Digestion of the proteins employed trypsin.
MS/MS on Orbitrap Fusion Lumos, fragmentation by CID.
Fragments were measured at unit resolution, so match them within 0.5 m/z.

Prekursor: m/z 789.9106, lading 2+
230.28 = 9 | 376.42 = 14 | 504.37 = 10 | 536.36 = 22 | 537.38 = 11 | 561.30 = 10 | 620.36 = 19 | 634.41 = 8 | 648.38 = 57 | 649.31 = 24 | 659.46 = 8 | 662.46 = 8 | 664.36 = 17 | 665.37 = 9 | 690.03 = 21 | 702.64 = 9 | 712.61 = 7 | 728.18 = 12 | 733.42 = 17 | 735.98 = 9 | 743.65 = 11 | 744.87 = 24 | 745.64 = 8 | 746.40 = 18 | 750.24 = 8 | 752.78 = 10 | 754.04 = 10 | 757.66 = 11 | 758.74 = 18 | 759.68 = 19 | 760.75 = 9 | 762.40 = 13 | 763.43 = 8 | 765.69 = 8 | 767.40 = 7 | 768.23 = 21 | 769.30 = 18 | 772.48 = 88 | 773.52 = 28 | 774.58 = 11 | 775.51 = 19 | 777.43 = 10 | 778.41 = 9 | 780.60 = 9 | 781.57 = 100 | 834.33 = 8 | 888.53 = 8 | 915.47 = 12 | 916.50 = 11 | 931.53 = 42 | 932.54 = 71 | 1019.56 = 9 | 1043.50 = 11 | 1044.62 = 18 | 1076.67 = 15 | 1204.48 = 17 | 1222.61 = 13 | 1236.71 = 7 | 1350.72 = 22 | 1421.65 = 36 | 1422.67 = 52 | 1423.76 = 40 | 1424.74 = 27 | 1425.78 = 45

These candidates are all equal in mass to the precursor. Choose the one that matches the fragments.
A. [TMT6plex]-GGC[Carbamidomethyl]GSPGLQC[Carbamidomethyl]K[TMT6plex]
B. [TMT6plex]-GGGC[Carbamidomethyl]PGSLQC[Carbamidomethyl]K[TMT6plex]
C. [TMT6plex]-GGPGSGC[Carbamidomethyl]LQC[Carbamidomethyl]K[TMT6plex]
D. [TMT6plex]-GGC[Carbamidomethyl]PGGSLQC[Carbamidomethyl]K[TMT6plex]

Best fit: A
Compare the matched b and y ions: 12 for A, 7 for B, 6 for C and 7 for D.

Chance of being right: 99%
Peaks accounted for:
376.42: y1
504.37: b3
536.36: y2
561.30: b4
648.38: b5
649.31: b5 iso1
664.36: y3
665.37: y3 iso1
777.43: y4
834.33: y5
915.47: b8
931.53: y6
1043.50: b9